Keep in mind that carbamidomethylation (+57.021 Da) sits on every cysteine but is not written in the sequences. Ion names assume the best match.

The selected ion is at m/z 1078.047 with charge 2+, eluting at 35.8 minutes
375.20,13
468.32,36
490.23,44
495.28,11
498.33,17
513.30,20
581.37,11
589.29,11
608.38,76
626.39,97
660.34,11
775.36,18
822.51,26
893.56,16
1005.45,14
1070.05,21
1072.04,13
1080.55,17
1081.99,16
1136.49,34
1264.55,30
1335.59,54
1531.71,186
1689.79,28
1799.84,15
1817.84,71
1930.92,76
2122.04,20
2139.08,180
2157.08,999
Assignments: -
Rank 1: unknown

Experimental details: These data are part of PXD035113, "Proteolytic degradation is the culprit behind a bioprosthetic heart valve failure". Taxon: Homo sapiens. Digestion protease: trypsin. Instrument used: maXis.